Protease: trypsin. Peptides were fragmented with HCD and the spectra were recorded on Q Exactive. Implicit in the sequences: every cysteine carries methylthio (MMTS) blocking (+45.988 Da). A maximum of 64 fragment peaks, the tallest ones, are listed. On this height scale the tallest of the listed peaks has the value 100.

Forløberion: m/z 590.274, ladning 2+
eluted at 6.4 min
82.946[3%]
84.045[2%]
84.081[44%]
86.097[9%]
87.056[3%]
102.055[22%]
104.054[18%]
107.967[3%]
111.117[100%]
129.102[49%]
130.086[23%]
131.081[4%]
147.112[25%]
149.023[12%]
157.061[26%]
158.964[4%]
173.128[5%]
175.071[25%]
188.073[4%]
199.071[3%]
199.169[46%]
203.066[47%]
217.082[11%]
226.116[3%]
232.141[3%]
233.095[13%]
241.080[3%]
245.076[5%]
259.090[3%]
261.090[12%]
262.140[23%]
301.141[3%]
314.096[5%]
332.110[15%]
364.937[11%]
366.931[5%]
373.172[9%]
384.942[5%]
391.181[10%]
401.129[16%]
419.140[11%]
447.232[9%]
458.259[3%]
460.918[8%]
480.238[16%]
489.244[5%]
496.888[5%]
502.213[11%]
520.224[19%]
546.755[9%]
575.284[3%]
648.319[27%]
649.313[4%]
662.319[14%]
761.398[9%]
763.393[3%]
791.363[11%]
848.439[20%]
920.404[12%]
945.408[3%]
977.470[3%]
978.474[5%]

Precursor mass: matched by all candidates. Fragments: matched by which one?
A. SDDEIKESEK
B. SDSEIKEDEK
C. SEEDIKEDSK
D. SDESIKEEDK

Selected: D, SDESIKEEDK. Per candidate, the matched b and y ions number 5 for A, 10 for B, 3 for C and 13 for D.

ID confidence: 0.99
Fragment annotation:
mz,ion
84.05,Imm-E-H2O
84.08,Imm-K-NH3
86.10,Imm-L/I
102.06,Imm-E
129.10,y1-H2O
130.09,y1-NH3
147.11,y1
175.07,a2
203.07,b2
262.14,y2
314.10,b3-H2O
332.11,b3
373.17,y3-H2O
391.18,y3
401.13,b4-H2O
419.14,b4
458.26,int ESIK
480.24,y8-H2O^2
489.24,y8^2
502.21,y4-H2O
520.22,y4
546.76,y9^2
648.32,y5
761.40,y6
848.44,y7
977.47,y8